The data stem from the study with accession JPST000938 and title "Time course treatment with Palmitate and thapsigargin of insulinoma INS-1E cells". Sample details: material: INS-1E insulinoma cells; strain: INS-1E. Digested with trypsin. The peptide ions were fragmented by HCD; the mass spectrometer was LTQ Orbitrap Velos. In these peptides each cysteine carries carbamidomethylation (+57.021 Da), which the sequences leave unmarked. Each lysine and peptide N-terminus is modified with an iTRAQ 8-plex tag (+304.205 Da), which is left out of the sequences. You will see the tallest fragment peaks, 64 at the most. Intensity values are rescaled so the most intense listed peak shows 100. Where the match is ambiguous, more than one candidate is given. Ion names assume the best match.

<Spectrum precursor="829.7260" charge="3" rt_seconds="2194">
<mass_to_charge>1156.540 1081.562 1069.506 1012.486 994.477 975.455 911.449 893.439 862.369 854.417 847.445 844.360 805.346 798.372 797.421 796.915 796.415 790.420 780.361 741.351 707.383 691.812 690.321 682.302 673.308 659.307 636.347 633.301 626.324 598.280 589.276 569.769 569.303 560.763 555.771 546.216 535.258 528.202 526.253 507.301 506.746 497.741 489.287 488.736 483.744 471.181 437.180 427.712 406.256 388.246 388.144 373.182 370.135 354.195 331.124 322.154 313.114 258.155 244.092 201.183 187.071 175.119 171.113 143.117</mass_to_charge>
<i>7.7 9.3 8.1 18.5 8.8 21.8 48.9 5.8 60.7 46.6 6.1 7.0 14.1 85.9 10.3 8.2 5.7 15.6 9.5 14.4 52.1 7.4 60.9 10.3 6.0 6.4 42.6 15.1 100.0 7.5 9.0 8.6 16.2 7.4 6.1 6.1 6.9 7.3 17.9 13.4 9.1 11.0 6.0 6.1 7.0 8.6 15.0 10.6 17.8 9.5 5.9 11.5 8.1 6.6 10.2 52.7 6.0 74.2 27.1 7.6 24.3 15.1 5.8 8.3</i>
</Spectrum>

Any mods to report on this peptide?
Yes, namely oxidation on M5 and oxidation on M21.

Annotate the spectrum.
175.119 y1, 322.154 y2, 437.180 y3, 633.301 y5, 690.321 y6, 805.346 y7, 862.369 y8, 975.455 y9, 406.256 b1, 507.301 b2, 636.347 b3, 707.383 b4, 854.417 b5, 911.449 b6, 1012.486 b7, 1069.506 b8, 1156.540 b9, 258.155 y2-CH4SO, 373.182 y3-CH4SO, 569.303 y5-CH4SO, 626.324 y6-CH4SO, 741.351 y7-CH4SO, 798.372 y8-CH4SO, 844.360 y8-H2O, 1081.562 y11-CH4SO, 780.361 y16-NH3²⁺, 489.287 b2-H2O, 790.420 b5-CH4SO, 847.445 b6-CH4SO, 893.439 b6-H2O, 994.477 b7-H2O, 143.117 internal GL-CO, 171.113 internal GL, 187.071 internal GE, 244.092 internal GEG, 331.124 internal GSGE

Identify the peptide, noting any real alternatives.
1) TTEAM[+15.9949]GTGSGEGLLGDGPVDM[+15.9949]R, firm

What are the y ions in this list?
y1, y2, y3, y5, y6, y7, y8 and y9.

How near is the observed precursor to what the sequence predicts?
The computed m/z is 829.7263; the error is therefore -0.4 ppm.